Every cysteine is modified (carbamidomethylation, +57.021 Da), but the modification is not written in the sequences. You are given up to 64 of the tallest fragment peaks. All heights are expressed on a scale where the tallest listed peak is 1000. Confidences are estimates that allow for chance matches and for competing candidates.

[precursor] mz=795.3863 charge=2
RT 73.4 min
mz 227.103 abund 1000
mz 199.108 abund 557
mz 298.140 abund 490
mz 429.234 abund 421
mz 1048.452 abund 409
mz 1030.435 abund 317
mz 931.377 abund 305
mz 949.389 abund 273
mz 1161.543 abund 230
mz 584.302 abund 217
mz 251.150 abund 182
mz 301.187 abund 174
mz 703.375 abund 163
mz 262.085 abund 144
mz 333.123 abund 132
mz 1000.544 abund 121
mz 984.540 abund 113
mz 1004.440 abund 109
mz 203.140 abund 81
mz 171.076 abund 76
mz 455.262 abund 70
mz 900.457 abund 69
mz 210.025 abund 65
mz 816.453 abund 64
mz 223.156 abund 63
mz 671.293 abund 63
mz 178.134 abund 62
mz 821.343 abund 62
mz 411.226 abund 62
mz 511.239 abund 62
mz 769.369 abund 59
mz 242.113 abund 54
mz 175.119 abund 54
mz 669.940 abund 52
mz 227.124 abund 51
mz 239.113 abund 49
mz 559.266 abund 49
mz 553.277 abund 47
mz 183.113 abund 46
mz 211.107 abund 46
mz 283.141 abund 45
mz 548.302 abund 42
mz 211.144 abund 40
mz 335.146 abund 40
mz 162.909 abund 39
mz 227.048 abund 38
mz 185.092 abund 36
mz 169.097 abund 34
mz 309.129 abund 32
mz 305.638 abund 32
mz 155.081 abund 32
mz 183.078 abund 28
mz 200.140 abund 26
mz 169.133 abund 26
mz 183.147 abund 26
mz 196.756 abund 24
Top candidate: TCAYTNHTVLPEAL
Confidence: fairly confident
Modifications: only the fixed ones
Elemental formula: C69H108N18O23S
Calculated mass: 1588.7555 Da
Matched intensity: 40%
Bonds covered: 6 of 13
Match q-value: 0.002
Measured neutral mass: 1588.758 Da
Termini: one end was not made by the enzyme
Ion assignments: 203.140 = y2+, 262.085 = b2+, 298.140 = internal PEA, 333.123 = b3+, 411.226 = y4-H2O+, 429.234 = y4+, 931.377 = b8-H2O+, 949.389 = b8+, 1030.435 = b9-H2O+, 1048.452 = b9+, 1161.543 = b10+

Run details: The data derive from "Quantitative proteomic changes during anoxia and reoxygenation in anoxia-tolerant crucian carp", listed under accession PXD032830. Experimental condition: organism: Carassius carassius. Protein digestion was performed with trypsin. Tandem mass spectra were obtained on Q Exactive.